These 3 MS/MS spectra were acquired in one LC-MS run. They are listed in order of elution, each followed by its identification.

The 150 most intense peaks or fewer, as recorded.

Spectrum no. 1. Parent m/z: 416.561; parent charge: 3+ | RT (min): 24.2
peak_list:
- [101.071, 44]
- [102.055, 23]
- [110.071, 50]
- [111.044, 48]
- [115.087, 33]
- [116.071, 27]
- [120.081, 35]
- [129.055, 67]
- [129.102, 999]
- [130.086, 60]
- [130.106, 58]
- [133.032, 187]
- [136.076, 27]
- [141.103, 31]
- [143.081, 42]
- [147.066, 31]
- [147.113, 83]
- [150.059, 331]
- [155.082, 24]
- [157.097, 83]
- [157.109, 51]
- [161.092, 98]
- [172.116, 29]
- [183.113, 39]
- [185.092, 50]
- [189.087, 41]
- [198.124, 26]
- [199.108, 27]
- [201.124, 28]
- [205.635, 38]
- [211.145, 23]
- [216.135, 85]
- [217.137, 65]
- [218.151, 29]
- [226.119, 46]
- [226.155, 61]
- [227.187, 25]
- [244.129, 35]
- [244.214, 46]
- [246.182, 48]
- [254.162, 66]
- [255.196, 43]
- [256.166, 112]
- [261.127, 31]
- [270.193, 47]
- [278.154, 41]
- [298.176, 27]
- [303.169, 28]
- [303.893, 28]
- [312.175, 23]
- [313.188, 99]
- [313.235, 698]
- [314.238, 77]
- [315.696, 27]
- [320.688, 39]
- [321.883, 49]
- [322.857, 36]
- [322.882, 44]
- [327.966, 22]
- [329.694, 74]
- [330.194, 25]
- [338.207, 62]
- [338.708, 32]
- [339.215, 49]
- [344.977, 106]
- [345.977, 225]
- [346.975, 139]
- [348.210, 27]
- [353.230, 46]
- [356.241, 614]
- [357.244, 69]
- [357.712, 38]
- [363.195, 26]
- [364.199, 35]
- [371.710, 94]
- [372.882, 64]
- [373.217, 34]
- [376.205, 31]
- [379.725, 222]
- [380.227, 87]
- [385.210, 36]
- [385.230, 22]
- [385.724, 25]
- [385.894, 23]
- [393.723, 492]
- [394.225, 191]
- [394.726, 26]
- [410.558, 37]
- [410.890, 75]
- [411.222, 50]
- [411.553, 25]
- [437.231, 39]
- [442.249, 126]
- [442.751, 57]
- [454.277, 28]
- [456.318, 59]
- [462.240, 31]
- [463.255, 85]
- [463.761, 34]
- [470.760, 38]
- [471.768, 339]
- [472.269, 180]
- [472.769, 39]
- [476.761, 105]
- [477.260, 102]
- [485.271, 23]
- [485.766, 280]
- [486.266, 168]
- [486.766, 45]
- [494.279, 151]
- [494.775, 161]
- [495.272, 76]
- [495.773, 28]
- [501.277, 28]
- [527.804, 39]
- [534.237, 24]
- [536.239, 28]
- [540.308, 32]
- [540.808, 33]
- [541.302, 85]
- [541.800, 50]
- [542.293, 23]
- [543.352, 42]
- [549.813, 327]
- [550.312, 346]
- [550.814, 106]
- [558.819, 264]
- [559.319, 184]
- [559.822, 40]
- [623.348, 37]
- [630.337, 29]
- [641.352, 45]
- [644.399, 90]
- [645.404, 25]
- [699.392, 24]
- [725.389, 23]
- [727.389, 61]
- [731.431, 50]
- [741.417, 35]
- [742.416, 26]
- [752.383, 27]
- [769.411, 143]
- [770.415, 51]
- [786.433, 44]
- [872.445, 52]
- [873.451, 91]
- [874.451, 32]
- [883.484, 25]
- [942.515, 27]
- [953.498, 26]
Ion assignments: 393.723 is b6 2+, 550.312 is b9 2+ isotope, 150.059 is y1, 549.813 is b9 2+, 485.766 is b8 2+, 394.225 is b6 2+ isotope, 486.266 is b8 2+ isotope, 769.411 is b6-NH3, 442.249 is b7 2+, 550.814 is b9 2+ 2nd isotope, 476.761 is b8-H2O 2+, 477.260 is b8-H2O 2+ isotope, 313.188 is internal-PSK, 541.302 is b9-NH3 2+, 410.890 is prec-NH3 3+, 329.694 is b5 2+, 254.162 is b2, 727.389 is internal-PRFTQP, 442.751 is b7 2+ isotope, 770.415 is b6-NH3 isotope, 541.800 is b9-NH3 2+ isotope, 411.222 is prec-NH3 3+ isotope, 486.766 is b8 2+ 2nd isotope, 641.352 is b5-NH3, 101.071 is Q immonium, 786.433 is b6, 278.154 is y2, 320.688 is b5-H2O 2+, 205.635 is b3 2+, 410.558 is prec-H2O 3+, 385.210 is b6-NH3 2+, 120.081 is F immonium, 540.808 is b9-H2O 2+, 540.308 is b4-NH3, 462.240 is y4, 261.127 is y2-NH3, 630.337 is internal-PRFTQ, 953.498 is b8-NH3, 394.726 is b6 2+ 2nd isotope, 411.553 is prec-NH3 3+ 2nd isotope, 330.194 is b5 2+ isotope, 883.484 is b7
Peptide: RPRFTQPSKM (99%)
Formula: C54H90N18O14S; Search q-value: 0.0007; Protein: Fibroblast growth factor receptor-like 1 (FGFRL1, Q8N441)

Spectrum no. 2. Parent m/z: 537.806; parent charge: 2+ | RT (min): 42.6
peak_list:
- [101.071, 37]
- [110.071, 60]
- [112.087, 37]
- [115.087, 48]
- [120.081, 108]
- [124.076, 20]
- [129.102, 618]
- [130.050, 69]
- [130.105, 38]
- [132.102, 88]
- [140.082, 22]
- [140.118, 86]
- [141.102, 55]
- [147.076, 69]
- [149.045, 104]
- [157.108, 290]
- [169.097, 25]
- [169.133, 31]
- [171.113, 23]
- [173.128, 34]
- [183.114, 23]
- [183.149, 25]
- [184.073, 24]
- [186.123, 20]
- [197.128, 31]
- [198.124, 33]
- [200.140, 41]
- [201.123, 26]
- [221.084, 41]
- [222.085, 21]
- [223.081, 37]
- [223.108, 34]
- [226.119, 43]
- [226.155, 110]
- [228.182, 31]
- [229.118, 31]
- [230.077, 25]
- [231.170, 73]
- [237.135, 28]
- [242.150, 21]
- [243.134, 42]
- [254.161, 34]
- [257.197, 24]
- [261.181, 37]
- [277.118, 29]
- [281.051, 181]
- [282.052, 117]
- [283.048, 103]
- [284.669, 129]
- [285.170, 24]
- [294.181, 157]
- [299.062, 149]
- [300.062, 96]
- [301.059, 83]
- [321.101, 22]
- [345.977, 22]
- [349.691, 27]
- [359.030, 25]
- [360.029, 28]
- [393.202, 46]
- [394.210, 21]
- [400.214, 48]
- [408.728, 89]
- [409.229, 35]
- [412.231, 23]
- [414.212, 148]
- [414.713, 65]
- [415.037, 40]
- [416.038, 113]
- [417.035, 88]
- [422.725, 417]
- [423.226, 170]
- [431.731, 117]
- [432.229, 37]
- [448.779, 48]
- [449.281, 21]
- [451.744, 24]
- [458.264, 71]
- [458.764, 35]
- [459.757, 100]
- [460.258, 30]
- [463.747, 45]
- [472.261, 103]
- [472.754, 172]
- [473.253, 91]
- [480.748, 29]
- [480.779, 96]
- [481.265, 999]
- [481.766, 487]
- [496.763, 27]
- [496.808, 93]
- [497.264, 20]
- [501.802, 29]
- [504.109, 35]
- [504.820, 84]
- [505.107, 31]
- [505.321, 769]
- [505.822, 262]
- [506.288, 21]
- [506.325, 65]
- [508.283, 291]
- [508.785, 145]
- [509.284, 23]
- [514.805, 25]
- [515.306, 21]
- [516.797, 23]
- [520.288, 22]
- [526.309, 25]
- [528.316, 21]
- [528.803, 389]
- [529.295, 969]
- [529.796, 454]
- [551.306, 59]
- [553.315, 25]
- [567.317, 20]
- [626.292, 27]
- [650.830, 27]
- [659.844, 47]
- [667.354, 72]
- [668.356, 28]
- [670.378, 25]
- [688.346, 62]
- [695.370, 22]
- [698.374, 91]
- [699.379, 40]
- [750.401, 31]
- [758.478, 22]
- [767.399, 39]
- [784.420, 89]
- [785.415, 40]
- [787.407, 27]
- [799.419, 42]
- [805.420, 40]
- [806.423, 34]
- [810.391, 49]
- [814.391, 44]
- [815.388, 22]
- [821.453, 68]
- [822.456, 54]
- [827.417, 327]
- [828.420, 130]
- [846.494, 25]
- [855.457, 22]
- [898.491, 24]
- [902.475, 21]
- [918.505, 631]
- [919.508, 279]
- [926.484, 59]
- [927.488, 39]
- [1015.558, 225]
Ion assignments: 529.295 is prec-NH3 2+, 918.505 is y8, 529.796 is prec-NH3 2+ isotope, 422.725 is b7 2+, 528.803 is prec-H2O 2+, 827.417 is b7-NH3, 919.508 is y8 isotope, 423.226 is b7 2+ isotope, 414.212 is b7-NH3 2+, 828.420 is b7-NH3 isotope, 284.669 is b5 2+, 120.081 is F immonium, 472.261 is b8 2+, 459.757 is y8 2+, 698.374 is b6-NH3, 132.102 is y1, 231.170 is y2, 821.453 is y7, 414.713 is b7-NH3 2+ isotope, 688.346 is internal-PASRFE, 551.306 is b5-NH3, 926.484 is b8-NH3, 822.456 is y7 isotope, 463.747 is b8-NH3 2+, 699.379 is b6-NH3 isotope, 927.488 is b8-NH3 isotope, 112.087 is R-NH3 immonium, 254.161 is b2, 460.258 is y8 2+ isotope, 237.135 is b2-NH3, 349.691 is b6-NH3 2+, 285.170 is b5 2+ isotope, 412.231 is b4
Peptide: RPASRFEVL (99%)
Formula: C48H79N15O13; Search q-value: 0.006; Protein: Chondroitin sulfate synthase 2 (CHPF, Q8IZ52)

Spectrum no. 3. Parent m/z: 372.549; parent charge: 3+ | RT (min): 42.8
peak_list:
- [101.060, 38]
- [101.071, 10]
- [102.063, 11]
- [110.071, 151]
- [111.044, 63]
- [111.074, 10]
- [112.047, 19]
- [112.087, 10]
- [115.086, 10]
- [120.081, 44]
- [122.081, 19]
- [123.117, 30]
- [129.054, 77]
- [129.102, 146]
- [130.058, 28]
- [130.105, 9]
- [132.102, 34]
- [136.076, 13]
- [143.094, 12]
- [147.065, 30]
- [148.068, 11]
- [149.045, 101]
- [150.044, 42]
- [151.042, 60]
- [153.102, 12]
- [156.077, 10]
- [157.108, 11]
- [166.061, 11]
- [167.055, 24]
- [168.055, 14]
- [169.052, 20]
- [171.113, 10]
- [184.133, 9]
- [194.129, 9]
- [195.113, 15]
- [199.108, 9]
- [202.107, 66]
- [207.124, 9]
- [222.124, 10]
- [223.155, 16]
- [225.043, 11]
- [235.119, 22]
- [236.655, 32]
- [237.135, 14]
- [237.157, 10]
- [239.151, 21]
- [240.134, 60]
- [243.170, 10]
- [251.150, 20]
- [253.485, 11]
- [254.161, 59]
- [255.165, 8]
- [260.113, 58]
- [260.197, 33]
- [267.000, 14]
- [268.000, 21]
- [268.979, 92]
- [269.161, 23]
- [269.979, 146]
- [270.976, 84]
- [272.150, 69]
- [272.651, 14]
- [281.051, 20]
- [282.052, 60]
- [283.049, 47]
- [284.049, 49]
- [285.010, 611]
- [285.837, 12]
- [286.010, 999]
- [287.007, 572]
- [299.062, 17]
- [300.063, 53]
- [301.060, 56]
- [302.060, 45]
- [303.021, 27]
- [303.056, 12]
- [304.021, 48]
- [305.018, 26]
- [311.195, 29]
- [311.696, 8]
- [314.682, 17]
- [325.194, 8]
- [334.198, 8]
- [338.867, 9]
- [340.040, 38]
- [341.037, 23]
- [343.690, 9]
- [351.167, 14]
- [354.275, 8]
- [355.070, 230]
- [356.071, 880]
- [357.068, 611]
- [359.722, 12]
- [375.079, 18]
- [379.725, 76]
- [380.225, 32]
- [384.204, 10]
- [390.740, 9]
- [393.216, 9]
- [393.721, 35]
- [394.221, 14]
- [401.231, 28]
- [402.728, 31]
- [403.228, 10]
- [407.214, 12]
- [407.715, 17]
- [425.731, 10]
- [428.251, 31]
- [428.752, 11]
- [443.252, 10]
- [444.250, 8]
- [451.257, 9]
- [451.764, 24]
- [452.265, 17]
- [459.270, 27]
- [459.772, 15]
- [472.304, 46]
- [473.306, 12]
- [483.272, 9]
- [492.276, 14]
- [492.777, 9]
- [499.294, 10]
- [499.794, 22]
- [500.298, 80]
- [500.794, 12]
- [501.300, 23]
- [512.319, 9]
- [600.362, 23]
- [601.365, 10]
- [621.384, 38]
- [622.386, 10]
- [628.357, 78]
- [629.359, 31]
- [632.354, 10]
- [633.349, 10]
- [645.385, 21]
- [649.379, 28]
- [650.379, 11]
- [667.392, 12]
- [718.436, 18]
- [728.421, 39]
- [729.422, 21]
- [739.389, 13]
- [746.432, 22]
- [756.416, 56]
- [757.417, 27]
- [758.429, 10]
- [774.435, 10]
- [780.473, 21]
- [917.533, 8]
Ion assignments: 110.071 is H immonium, 132.102 is y1, 649.379 is y5-H2O, 459.270 is y7 2+, 269.161 is y2, 780.473 is y6, 251.150 is y2-H2O, 459.772 is y7 2+ isotope, 667.392 is y5, 650.379 is y5-H2O isotope, 171.113 is a2, 111.074 is H immonium isotope, 112.087 is R-NH3 immonium, 338.867 is y8 3+, 199.108 is b2, 390.740 is y6 2+, 325.194 is y5-H2O 2+, 917.533 is y7, 334.198 is y5 2+
Peptide: TPHLRELHL (90%)
Formula: C50H82N16O13; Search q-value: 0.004; Protein: Decorin (DCN, P07585)

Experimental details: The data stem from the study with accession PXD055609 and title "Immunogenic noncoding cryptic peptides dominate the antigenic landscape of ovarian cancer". The biological source of the sample is Homo sapiens. The study asks whether HLA class I presents immunogenic cryptic peptides from noncoding genomic regions in ovarian cancer. HLA-I immunopeptidomics combined with RNA sequencing was applied to five metastatic ovarian tumors, and prioritized cryptic peptides were tested for stimulation of autologous CD8+ T cells. Recorded for this sample: clinical group: metastatic ovarian cancer; extract: HLA class I immunopeptidome. Take into account that no protease digestion was applied to these peptides. Data were collected with HCD fragmentation on Orbitrap Eclipse.